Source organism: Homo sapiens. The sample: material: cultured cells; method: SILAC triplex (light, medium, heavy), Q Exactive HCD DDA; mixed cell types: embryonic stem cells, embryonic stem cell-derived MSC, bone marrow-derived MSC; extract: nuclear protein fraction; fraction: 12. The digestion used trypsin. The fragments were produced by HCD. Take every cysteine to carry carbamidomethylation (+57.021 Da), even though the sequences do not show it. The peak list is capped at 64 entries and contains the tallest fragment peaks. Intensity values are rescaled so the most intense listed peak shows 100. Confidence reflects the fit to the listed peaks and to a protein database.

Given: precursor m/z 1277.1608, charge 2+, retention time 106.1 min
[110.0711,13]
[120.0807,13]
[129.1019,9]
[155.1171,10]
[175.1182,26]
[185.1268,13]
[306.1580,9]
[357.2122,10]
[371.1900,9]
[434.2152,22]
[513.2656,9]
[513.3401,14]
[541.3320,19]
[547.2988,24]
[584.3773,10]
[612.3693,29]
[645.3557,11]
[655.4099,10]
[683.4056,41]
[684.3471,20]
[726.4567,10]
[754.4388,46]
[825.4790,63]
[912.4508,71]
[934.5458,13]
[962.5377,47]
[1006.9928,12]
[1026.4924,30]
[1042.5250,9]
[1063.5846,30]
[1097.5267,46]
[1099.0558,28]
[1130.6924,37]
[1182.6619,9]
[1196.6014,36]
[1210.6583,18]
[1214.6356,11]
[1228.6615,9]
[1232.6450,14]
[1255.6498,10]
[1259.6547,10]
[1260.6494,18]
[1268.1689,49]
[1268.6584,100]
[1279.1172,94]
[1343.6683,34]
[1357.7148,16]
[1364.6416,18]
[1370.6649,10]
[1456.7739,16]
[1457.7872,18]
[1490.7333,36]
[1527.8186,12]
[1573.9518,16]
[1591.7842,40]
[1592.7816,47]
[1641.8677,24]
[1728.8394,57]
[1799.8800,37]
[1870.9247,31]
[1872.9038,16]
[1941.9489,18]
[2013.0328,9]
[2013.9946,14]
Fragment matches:
* 110.07 = imm. H
* 120.08 = imm. F
* 175.12 = y_1
* 185.13 = internal LA
* 306.16 = y_2
* 357.21 = b_3
* 371.19 = internal DLAA
* 434.22 = y_3
* 513.34 = a_5
* 541.33 = b_5
* 547.30 = y_4
* 584.38 = a_6
* 612.37 = b_6
* 655.41 = a_7
* 683.41 = b_7
* 754.44 = b_8
* 825.48 = b_9
* 912.45 = y_7
* 934.55 = a_10
* 962.54 = b_10
* 1006.99 = y_18++
* 1026.49 = y_8
* 1042.53 = y_19++
* 1063.58 = b_11
* 1097.53 = y_9
* 1099.06 = y_20++
* 1182.66 = a_12
* 1196.60 = y_10
* 1210.66 = b_12
* 1343.67 = y_11
* 1357.71 = b_13
* 1490.73 = y_12
* 1527.82 = b_15
* 1591.78 = y_13
* 1592.78 = y_13 isotope
* 1641.87 = b_16
* 1728.84 = y_14
* 1799.88 = y_15
* 1870.92 = y_16
* 1941.95 = y_17
What it could be:
1) KLDLAAAAAHTFFVANPMHLQMR (near certain)
Elemental formula: C115H181N33O29S2
Precursor error: -2.9 ppm
Share of listed intensity explained: 67%
Source protein: Prolyl 3-hydroxylase 3 (P3H3, Q8IVL6)
Location: 169-191
Neutral mass: 2552.307 Da